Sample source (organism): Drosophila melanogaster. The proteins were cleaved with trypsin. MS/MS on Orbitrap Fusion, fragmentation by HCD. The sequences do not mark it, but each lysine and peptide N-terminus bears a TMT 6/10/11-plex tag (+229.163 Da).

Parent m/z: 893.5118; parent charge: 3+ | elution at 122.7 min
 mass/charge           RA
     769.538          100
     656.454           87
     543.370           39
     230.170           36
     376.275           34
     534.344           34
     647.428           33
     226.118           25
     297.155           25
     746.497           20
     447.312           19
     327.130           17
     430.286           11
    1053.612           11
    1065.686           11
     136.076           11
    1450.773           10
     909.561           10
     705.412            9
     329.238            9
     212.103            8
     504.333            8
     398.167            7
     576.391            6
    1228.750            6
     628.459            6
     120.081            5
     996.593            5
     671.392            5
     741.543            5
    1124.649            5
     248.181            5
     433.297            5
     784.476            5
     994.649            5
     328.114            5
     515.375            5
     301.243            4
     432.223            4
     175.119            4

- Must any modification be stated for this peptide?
  No.

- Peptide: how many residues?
  It contains 21 residues.

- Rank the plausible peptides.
  VTLIIPQAYPNDAGSYVLSAK
Assignment confidence: near certain

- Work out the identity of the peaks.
  - 136.08: imm. Y
- 212.10: int PN
- 226.12: int PQ
- 230.17: whole tag
- 297.16: int PQA
- 301.24: a(1)
- 327.13: int PND
- 329.24: b(1)
- 376.28: y(1)
- 398.17: int PNDA
- 430.29: b(2)
- 447.31: y(2)
- 515.38: a(3)
- 534.34: y(3)
- 543.37: b(3)
- 628.46: a(4)
- 647.43: y(4)
- 656.45: b(4)
- 741.54: a(5)
- 746.50: y(5)
- 769.54: b(5)
- 909.56: y(6)
- 994.65: b(7)
- 996.59: y(7)
- 1053.61: y(8)
- 1065.69: b(8)
- 1124.65: y(9)
- 1228.75: b(9)
- 1450.77: y(12)

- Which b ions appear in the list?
  b1, b2, b3, b4, b5, b7, b8 and b9.